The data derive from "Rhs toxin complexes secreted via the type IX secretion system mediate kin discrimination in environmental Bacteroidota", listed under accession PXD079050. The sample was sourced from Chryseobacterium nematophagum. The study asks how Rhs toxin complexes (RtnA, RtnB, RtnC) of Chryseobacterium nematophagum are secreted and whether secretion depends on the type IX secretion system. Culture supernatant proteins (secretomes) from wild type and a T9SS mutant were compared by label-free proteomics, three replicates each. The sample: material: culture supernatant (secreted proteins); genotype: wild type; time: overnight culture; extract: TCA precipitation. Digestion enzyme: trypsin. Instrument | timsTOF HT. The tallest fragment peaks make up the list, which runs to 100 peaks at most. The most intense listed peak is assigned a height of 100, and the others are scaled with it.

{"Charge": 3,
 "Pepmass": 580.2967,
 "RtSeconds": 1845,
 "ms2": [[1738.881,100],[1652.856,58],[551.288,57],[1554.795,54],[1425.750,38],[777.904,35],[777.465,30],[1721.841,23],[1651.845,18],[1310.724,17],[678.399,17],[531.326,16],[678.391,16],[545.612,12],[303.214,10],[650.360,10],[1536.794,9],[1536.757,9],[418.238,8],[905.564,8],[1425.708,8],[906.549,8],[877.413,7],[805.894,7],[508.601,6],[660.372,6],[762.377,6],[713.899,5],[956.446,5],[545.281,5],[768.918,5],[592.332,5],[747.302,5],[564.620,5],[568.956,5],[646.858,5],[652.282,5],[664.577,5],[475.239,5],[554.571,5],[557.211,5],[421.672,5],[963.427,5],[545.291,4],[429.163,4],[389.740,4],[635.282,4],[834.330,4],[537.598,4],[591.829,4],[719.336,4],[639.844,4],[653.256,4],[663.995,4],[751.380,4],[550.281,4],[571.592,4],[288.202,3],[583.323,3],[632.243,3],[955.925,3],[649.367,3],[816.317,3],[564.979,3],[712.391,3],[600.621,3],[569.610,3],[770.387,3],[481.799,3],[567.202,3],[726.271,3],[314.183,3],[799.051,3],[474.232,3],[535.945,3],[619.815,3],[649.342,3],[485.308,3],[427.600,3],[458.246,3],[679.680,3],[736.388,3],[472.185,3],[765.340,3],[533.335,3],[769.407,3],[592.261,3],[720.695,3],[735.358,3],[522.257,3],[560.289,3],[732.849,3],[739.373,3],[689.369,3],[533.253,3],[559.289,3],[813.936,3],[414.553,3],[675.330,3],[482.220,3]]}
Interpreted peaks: y2+ at 303.21; y3+ at 418.24; y4+ at 531.33; y5+ at 678.39; y6+ at 777.47; y7+ at 905.56; y9++ at 591.83; y10+ at 1310.72; y11+ at 1425.75; y12+ at 1554.80; y12++ at 777.90; y13+ at 1651.85; y13+++ at 551.29; b4+ at 429.16; b5+ at 557.21; b7+ at 834.33; y9-NH3++ at 583.32; y10-H2O++ at 646.86; y12-H2O+ at 1536.79; b6-H2O+ at 653.26; b7-H2O+ at 816.32; prec+ at 1738.88; y9++ isotope at 592.33
Best candidate: SPEDQNYKVFLDRK (prob. 99%)
Molecular formula: C77H119N21O25
Calculated monoisotopic mass: 1737.8686 Da
Explained intensity: 53%
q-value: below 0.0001
Order not shown by the fragments: N6-Y7, R13-K14